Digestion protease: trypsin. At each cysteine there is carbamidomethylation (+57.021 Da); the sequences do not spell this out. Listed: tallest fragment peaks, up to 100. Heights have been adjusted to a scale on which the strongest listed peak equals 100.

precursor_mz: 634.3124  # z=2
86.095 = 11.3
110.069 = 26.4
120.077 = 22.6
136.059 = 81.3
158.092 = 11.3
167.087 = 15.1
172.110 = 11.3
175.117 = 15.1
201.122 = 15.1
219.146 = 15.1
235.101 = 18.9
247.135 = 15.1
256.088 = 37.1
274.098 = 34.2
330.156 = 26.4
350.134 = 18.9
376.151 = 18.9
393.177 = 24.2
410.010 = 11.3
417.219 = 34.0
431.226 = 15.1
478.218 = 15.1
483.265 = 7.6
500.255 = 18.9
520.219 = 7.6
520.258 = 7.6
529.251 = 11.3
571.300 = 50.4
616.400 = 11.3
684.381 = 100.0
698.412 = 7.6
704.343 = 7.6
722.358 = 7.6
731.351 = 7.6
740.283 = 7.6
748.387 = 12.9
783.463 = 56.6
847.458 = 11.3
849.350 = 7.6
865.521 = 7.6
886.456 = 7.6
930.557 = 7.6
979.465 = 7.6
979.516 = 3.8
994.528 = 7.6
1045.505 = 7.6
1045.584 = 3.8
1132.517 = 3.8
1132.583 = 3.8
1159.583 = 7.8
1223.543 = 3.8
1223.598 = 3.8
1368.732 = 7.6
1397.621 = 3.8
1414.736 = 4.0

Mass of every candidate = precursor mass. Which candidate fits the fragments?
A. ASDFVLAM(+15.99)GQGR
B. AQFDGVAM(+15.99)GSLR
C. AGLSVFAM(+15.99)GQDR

A = ASDFVLAM(+15.99)GQGR.

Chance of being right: 99%
Assigned peaks: 86.10 -> imm L/I, 158.09 -> y1-NH3, 175.12 -> y1, 256.09 -> b3-H2O, 274.10 -> b3, 350.13 -> SDF internal, 417.22 -> y4, 500.26 -> y5-CH4SO, 520.26 -> b5, 571.30 -> y6-CH4SO, 684.38 -> y7-CH4SO, 704.34 -> b7, 731.35 -> y7-NH3, 748.39 -> y7, 847.46 -> y8, 994.53 -> y9, 1132.58 -> y11-CH4SO